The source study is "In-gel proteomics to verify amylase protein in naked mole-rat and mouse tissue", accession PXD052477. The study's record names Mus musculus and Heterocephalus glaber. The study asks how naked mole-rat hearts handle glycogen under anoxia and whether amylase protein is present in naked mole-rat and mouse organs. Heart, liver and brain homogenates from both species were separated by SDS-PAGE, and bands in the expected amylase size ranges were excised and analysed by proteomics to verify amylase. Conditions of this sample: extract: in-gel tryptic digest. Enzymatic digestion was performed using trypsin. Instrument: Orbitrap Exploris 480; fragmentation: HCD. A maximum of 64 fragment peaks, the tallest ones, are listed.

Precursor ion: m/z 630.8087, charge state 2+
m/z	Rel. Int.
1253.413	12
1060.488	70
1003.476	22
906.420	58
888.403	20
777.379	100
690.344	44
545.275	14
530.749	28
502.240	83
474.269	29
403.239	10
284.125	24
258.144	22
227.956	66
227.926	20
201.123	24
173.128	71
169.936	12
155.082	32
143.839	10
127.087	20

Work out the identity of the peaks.
474.269 = y4, 690.344 = y6, 777.379 = y7, 906.420 = y8, 1003.476 = y9, 502.240 = y9²⁺, 1060.488 = y10, 530.749 = y10²⁺, 201.123 = b2, 258.144 = b3, 888.403 = y8-H2O, 173.128 = a2, 127.087 = int(GP-CO), 155.082 = int(GP), 284.125 = int(GPE)

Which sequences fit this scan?
SLGPESSEAQQK 0.99

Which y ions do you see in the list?
y4, y6, y7, y8, y9 and y10.

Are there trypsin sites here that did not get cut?
It has none.

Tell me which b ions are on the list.
b2 and b3.

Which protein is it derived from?
ADP-ribosylation factor GTPase-activating protein 2 (Arfgap2, A0AAX6PH42, Heterocephalus glaber), residues 424 to 435 (not unique: other genes encoding it, 1).